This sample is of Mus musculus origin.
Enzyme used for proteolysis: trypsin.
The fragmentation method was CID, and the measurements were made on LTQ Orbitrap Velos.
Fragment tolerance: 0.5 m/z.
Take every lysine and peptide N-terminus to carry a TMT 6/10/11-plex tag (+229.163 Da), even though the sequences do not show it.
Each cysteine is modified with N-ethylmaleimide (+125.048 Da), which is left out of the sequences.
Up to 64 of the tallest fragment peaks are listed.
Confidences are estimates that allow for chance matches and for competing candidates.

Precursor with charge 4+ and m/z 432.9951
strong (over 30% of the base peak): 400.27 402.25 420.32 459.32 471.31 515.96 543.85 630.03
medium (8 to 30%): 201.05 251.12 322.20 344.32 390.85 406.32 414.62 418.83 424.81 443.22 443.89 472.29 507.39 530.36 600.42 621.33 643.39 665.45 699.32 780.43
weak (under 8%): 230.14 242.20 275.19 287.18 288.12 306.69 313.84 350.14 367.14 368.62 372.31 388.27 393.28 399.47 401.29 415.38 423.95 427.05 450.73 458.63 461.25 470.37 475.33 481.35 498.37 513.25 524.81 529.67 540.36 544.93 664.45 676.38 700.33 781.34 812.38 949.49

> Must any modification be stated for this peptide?
No reportable modification.

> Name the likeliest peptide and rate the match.
GLACLHHLQNLR - 0.99

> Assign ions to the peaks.
402.25 (y3); 530.36 (y4); 643.39 (y5); 322.20 (y5^2+); 780.43 (y6); 390.85 (y6^2+); 459.32 (y7^2+); 515.96 (y8^2+); 344.32 (y8^3+); 630.03 (y9^2+); 420.32 (y9^3+); 665.45 (y10^2+); 287.18 (b1); 400.27 (b2); 471.31 (b3); 699.32 (b4); 812.38 (b5); 949.49 (b6); 543.85 (b7^2+); 600.42 (b8^2+); 664.45 (b9^2+); 372.31 (a2); 443.22 (a3 or b9^3+); 401.29 (b2 isotope); 472.29 (b3 isotope); 700.33 (b4 isotope); 781.34 (y6 isotope)